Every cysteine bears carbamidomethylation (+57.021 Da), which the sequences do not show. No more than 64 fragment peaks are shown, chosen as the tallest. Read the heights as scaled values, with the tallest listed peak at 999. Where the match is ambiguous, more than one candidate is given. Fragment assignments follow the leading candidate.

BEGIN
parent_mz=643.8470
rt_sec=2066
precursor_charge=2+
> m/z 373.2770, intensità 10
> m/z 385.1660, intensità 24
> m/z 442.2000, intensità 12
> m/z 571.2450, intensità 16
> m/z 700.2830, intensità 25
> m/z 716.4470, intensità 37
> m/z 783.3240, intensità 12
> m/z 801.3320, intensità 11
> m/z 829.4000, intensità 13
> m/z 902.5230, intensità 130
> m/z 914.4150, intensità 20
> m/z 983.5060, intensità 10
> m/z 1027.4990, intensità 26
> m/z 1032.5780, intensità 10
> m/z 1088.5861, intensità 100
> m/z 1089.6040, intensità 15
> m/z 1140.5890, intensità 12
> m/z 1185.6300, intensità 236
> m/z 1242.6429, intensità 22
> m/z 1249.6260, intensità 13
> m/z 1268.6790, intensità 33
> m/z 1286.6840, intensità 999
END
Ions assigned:
373.28,y3 +LIK
716.45,y6 +ETL
902.52,y7 +W
1088.59,y9 +GE
1185.63,y10 +P
385.17,b4
571.25,b5 +W
700.28,b6 +E
801.33,b7 +T
914.42,b8 +L
1027.50,b9 +L
1140.59,b10 +I
783.32,b7-H2O
1286.68,precursor
Best hit: TPGEWETLLIK
Match confidence: 99%
Molecular formula: C60H95N13O18; Calculated mass: 1285.6918 Da; Error: -9.6 ppm; Backbone bonds with an ion: 9 of 10; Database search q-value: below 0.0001; From protein: NADH:ubiquinone oxidoreductase intermediate-associated protein 30 domain-containing protein (PDIGIT_LOCUS8911, A0A9W4XPB3); Protein positions: 203-213; Taxon: Periconia digitata; Precursor neutral mass: 1285.679 Da; Order taken from the database: G3-E4

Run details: Sample source (organism): Periconia digitata. The sample: strain: Y3 (CNCM I-4278); material: mycelium. Proteolysis was carried out with trypsin. Note that the instrument was timsTOF Pro.